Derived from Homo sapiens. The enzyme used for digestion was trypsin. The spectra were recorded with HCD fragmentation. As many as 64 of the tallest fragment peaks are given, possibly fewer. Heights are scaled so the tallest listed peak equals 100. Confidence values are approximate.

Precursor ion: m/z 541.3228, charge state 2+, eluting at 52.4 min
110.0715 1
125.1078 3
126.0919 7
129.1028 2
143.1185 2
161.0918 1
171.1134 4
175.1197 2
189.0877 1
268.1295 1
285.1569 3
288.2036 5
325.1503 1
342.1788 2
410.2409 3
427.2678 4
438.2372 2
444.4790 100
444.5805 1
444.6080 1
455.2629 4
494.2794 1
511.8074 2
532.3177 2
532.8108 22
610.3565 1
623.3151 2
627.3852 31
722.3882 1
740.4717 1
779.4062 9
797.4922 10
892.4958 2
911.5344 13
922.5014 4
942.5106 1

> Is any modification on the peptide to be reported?
Yes, the peptide has acetylation on the N-terminus.

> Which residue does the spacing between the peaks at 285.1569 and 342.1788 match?
The two peaks differ by 57.0219; this matches glycine (G), residue mass 57.0215.

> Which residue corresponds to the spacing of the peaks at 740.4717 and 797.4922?
The interval measures 57.0205 and matches glycine (G), residue mass 57.0215.

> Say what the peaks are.
y1 +R 175.1197 | y2 +L 288.2036 | y5 +PLE 627.3852 | y6 +I 740.4717 | y7 +G 797.4922 | y8 +N 911.5344 | b1 +[Acetyl]-K 171.1134 | b2 +N 285.1569 | b3 +G 342.1788 | b4 +I 455.2629 | y5-NH3 610.3565 | b2-NH3 268.1295 | b3-NH3 325.1503 | b4-NH3 438.2372 | a1 143.1185 | a4 427.2678 | parent-H2O++ 532.3177 | parent-NH3++ 532.8108

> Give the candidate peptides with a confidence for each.
[Acetyl]-KNGIPLELR
Estimated confidence: 99%

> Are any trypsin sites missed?
No cut occurred after K1, so the count is 1.